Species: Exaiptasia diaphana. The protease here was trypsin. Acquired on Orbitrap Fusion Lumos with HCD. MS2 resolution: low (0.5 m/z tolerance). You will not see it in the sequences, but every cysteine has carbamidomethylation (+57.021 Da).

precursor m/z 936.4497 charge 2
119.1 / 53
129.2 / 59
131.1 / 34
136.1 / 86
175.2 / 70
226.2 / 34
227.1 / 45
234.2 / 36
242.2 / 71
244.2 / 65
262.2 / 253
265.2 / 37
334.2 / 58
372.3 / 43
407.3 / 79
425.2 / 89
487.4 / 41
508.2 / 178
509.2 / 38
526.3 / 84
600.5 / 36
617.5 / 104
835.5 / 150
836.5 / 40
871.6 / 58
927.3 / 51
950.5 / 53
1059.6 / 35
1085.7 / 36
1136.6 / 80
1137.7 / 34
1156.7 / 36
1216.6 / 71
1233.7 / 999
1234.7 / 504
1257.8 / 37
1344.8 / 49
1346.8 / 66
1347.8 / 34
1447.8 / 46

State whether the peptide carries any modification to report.
None.

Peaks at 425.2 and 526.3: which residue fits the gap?
Observed difference: 101.1. Matching residue: threonine (T). Residue mass: 101.0.

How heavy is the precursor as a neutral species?
1870.885 Da, the result of (m/z minus 1.00728) times 2.

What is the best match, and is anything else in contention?
TCYTLPGEDYNAALKR (very high)

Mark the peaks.
136.1 [imm. Y], 175.2 [y1], 234.2 [a2], 244.2 [b2-H2O], 262.2 [b2], 407.3 [b3-H2O], 425.2 [b3], 487.4 [y4], 508.2 [b4-H2O], 526.3 [b4], 617.5 [y11 2+], 835.5 [y7], 836.5 [y7 13C], 950.5 [y8], 1136.6 [y10], 1137.7 [y10 13C], 1216.6 [y11-NH3], 1233.7 [y11], 1234.7 [y11 13C], 1346.8 [y12], 1347.8 [y12 13C], 1447.8 [y13]

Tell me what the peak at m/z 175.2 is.
m/z 175.2 is y1: the last residue (R), charge 1+.

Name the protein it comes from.
Uncharacterized protein (A0A913YQI2), residues 722 to 737.